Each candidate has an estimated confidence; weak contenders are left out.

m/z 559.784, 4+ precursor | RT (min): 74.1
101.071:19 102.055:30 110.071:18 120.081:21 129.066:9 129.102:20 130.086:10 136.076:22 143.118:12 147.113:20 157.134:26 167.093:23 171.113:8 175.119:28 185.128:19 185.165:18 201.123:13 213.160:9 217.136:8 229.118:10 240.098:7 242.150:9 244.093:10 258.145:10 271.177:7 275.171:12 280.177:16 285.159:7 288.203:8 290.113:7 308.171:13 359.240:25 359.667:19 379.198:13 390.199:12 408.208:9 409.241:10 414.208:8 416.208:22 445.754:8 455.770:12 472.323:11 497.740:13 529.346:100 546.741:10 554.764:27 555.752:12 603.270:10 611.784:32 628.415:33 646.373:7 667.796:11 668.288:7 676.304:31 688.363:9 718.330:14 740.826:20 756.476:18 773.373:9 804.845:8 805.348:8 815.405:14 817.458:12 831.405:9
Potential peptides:
#1 [+57.0215]-HIDSAHLYNNEEQVGLAIR: 40%
#2 H[+57.0215]IDSAHLYNNEEQVGLAIR: 30%
Measured neutral mass: 2235.107 Da
Interpreted peaks under the best match:
* 101.071 = Q immonium
* 102.055 = E immonium
* 110.071 = H immonium
* 136.076 = Y immonium
* 143.118 = GL-CO internal
* 157.134 = LA-CO internal
* 167.093 = a1
* 171.113 = GL internal
* 175.119 = y1
* 185.128 = LA internal
* 201.123 = ID-CO internal
* 229.118 = ID internal
* 242.150 = GLA internal
* 244.093 = NE internal
* 271.177 = y2-NH3
* 280.177 = a2
* 288.203 = y2
* 308.171 = b2
* 359.240 = y3
* 359.667 = b6++
* 416.208 = b7++
* 472.323 = y4
* 497.740 = b8++
* 529.346 = y5
* 554.764 = b9++
* 603.270 = b10-NH3++
* 611.784 = b10++
* 628.415 = y6
* 667.796 = b11-NH3++
* 676.304 = b11++
* 718.330 = b6
* 740.826 = b12++
* 756.476 = y7
* 831.405 = b7

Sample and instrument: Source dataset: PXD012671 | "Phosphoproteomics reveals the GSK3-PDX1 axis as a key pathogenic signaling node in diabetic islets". The study covers Homo sapiens and Mus musculus. Sample conditions: material: pancreatic islets. Digestion: trypsin. Acquisition details: instrument Q Exactive, fragmentation HCD.